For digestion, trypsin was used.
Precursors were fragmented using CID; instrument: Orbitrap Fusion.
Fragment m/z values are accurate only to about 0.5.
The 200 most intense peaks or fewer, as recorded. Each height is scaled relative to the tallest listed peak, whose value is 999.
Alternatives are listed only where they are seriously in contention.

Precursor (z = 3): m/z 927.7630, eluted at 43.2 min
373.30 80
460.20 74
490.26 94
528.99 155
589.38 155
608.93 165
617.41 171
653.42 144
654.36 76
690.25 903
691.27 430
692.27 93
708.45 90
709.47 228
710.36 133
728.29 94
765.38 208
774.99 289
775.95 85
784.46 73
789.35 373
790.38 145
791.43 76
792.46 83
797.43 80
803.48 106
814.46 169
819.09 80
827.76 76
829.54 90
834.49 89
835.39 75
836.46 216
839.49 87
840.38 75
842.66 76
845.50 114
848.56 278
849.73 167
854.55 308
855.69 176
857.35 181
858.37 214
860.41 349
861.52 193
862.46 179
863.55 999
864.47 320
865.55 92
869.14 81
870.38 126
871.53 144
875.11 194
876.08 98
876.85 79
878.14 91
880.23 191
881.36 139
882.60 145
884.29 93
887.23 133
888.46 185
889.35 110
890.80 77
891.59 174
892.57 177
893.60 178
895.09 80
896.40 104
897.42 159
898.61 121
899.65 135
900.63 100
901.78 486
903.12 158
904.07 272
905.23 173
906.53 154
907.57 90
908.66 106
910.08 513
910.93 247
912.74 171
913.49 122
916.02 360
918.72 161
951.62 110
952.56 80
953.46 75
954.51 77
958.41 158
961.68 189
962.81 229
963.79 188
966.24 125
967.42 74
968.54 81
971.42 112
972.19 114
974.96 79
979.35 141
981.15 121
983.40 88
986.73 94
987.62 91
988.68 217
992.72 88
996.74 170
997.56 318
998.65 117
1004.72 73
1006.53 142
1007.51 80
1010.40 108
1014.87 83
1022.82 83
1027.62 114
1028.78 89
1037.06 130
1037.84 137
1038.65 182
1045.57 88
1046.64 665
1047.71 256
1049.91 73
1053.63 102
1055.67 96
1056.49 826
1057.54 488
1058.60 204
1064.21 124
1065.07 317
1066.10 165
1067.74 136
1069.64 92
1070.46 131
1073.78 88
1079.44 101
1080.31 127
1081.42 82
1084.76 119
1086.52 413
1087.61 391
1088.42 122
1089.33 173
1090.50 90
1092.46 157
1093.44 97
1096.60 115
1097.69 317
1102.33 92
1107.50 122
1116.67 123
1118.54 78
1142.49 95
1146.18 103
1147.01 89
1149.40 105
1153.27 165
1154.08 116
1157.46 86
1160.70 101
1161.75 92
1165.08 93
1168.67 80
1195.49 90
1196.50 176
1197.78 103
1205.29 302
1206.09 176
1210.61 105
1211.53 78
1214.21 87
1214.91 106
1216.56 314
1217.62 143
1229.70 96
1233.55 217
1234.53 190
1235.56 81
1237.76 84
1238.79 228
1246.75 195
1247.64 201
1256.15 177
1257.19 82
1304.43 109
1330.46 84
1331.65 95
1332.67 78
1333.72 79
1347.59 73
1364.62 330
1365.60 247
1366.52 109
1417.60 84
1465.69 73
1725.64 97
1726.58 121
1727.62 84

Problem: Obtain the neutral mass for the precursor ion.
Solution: By the relation M = (m/z − 1.00728) × 3, M is 2780.267 Da.

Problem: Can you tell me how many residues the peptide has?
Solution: Number of residues: 24.

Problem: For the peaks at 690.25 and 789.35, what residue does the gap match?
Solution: Gap of 99.10 observed, consistent with residue mass 99.07 for valine (V).

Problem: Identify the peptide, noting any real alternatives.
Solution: QIIDEEETQFMSNC[Carbamidomethyl]PVAVTESTPR 0.99

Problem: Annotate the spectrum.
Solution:
- y3, 373.30
- y4, 460.20
- y6, 690.25
- y7, 789.35
- y8, 860.41
- y10, 1056.49
- y11, 1216.56
- y13, 1417.60
- y13++, 709.47
- y14++, 774.99
- y15++, 848.56
- y18++, 1027.62
- y21++, 1214.21
- b6, 728.29
- b7, 857.35
- b8, 958.41
- b9, 1086.52
- b10, 1233.55
- b11, 1364.62
- b14, 1725.64
- b14++, 863.55
- b18++, 1046.64
- b21++, 1205.29
- b11-NH3, 1347.59
- b14-H2O++, 854.55
- y6 M+1, 691.27
- y7 M+1, 790.38
- y8 M+1, 861.52
- y10 M+1, 1057.54
- y11 M+1, 1217.62
- b10 M+1, 1234.53
- b11 M+1, 1365.60
- b14 M+1, 1726.58

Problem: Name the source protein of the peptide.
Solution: Spondin-1 (SPON1, Q9HCB6), residues 115 to 138.